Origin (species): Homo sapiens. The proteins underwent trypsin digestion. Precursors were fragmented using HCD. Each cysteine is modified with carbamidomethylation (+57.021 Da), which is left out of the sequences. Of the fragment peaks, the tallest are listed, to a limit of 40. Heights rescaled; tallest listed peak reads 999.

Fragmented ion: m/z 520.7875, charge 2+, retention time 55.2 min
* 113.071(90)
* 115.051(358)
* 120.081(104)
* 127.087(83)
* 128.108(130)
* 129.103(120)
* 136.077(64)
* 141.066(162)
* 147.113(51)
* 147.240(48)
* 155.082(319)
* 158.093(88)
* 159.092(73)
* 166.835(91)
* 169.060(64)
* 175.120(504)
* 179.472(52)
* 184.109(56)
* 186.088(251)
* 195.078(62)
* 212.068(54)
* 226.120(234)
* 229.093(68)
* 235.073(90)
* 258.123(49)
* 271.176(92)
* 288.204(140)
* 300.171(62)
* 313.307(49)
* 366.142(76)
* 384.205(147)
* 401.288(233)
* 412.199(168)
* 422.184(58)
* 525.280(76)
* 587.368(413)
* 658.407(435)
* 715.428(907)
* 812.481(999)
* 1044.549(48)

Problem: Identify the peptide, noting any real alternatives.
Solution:
1. [Carbamyl]-ANPGAWILR | confident, 99%

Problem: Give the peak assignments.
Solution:
ion	m/z
b1	115.051
int. PG-CO	127.087
int. PG	155.082
y1-NH3	158.093
imm(W)	159.092
y1	175.120
b2-NH3	212.068
int. PGA	226.120
b2	229.093
int. AW	258.123
y2-NH3	271.176
y2	288.204
int. WI	300.171
b4-NH3	366.142
y3	401.288
int. PGAW	412.199
int. PGAWI	525.280
y4	587.368
y5	658.407
y6	715.428
y7	812.481

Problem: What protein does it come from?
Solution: UDP-glucose:glycoprotein glucosyltransferase 1 (UGGT1, Q9NYU2), residues 1158 to 1166 (other genes whose proteins hold it: 1).

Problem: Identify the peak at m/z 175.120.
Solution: For m/z 175.120, the assignment is y1: the last residue (R), charge 1+.